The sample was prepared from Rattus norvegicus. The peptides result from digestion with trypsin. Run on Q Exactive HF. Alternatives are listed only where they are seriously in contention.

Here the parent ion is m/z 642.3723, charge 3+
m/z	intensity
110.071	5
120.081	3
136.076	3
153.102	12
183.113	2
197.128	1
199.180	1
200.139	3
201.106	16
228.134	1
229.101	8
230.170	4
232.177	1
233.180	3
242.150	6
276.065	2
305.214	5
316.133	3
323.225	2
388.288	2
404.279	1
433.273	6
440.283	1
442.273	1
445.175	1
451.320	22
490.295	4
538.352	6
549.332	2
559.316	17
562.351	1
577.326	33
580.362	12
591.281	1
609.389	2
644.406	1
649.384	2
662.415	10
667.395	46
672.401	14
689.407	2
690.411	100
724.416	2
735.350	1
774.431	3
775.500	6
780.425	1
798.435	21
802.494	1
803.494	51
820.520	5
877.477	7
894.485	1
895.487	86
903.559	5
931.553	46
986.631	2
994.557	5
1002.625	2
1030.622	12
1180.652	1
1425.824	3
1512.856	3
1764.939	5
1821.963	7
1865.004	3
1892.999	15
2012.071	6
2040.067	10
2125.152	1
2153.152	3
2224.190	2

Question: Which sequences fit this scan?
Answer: [+304.2071]-QGSLIQVPMSEK[+304.2071]
Confidence: almost certain, 99%
Other contenders: none in contention

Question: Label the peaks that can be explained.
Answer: 197.128 (int. VP), 200.139 (int. QV-CO), 201.106 (int. PM-CO), 228.134 (int. QV), 229.101 (int. PM), 242.150 (int. IQ), 305.214 (cleaved tag), 316.133 (int. PMS), 433.273 (b1), 445.175 (int. PMSE), 451.320 (y1), 490.295 (b2), 549.332 (a3), 559.316 (b3-H2O), 562.351 (y2-H2O), 577.326 (b3), 580.362 (y2), 649.384 (y3-H2O), 662.415 (a4), 667.395 (y3), 672.401 (b4-H2O), 690.411 (b4), 775.500 (a5), 780.425 (y4-H2O), 798.435 (y4), 803.494 (b5), 877.477 (y5-H2O), 895.487 (y5), 903.559 (a6), 931.553 (b6), 994.557 (y6), 1002.625 (a7), 1030.622 (b7)

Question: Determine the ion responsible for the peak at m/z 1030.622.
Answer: m/z 1030.622, ion b7, the first 7 residues (QGSLIQV), charge 1+.